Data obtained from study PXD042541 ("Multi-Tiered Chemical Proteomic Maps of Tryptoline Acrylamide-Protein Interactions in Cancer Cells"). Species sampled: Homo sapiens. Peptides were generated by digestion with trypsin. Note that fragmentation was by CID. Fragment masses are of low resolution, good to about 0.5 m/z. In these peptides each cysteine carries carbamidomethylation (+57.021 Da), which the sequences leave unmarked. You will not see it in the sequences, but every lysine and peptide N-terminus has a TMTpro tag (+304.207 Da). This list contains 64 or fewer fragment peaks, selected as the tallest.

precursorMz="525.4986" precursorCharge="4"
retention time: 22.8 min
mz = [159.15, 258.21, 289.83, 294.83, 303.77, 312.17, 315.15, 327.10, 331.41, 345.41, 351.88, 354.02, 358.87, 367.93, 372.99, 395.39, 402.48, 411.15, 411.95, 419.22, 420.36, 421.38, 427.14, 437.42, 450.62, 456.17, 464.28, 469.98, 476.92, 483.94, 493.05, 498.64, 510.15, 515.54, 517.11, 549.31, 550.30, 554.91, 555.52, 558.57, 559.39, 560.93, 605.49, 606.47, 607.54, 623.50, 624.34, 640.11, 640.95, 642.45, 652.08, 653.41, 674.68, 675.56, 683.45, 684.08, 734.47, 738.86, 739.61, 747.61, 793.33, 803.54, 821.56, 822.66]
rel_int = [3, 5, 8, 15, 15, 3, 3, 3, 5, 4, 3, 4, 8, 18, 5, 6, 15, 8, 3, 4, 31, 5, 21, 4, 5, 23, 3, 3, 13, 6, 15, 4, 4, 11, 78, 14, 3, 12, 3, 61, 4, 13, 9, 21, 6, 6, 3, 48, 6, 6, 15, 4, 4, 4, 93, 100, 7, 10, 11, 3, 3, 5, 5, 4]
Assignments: 683.45 -> y10++ | 558.57 -> y8++ | 640.11 -> y9++ | 420.36 -> b1 | 456.17 -> y10+++ | 427.14 -> y9+++ | 606.47 -> b2 | 367.93 -> b3++ | 303.77 -> b2++ | 549.31 -> y8-H2O++ | 476.92 -> y7++ | 560.93 -> y12+++ | 515.54 -> y4 | 734.47 -> b3 | 395.39 -> y6++ | 607.54 -> b2 isotope | 803.54 -> b4-H2O | 421.38 -> b1 isotope | 821.56 -> b4 | 747.61 -> y11++ | 159.15 -> immonium W
Candidates, best first:
* DWQSYYYHHPQDR - firm, 99%
Mods: only the fixed ones | Elemental formula: C90[13C]7H128N24[15N]2O27 | Theoretical neutral mass: 2097.9618 Da | Cleavages seen: 8 of 12 | Organism: Homo sapiens | Precursor neutral mass: 2097.965 Da | Stretches of unproven order: P10-R13